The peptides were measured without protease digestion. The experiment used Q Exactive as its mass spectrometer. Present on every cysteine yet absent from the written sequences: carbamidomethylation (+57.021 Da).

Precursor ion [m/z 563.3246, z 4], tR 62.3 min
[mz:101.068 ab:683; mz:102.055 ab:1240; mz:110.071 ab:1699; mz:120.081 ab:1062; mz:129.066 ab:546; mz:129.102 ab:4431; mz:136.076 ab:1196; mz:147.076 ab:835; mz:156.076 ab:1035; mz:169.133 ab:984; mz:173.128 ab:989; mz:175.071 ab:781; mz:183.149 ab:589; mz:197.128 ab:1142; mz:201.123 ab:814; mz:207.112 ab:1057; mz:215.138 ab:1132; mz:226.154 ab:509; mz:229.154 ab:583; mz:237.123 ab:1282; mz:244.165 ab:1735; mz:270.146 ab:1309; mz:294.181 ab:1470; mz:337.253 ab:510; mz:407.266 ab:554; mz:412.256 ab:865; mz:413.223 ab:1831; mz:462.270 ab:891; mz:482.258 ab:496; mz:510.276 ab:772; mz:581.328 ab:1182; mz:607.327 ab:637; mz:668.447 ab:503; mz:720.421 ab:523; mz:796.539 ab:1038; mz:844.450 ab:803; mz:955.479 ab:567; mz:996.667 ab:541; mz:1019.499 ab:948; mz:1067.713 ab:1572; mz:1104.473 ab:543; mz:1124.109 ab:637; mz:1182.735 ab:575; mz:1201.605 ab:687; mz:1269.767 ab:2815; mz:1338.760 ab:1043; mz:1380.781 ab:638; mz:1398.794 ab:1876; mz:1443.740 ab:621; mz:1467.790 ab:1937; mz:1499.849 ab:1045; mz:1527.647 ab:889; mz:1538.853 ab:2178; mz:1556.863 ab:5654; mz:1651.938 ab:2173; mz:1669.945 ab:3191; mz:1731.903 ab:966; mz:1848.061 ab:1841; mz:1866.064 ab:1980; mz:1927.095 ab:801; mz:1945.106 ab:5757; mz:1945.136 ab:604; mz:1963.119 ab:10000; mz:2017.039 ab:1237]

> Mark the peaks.
immonium E = 102.055, y1-H2O = 129.102, a2 = 147.076, int(PV-CO) = 169.133, int(SL-CO) = 173.128, b2 = 175.071, int(PV) = 197.128, int(SL) = 201.123, y2-H2O = 226.154, y2 = 244.165, b3-H2O = 270.146, int(PPV) = 294.181, int(LPPV) = 407.266, y4 = 412.256, b5 = 482.258, b6 = 581.328, y6 = 668.447, y7 = 796.539, y13-H2O = 1380.781, y13 = 1398.794, y14 = 1499.849, y15-H2O = 1538.853, y15 = 1556.863, y16-H2O = 1651.938, y16 = 1669.945, y18-H2O = 1848.061, y18 = 1866.064, y19-H2O = 1945.106, y19 = 1963.119

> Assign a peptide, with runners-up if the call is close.
SSLPPVLGTESDATVKKKPAPK (secure, 99%)

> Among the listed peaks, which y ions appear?
y2, y4, y6, y7, y13, y14, y15, y16, y18 and y19.

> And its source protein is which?
Myosin light chain kinase, smooth muscle (Mylk, Q6PDN3), residues 1230 to 1251.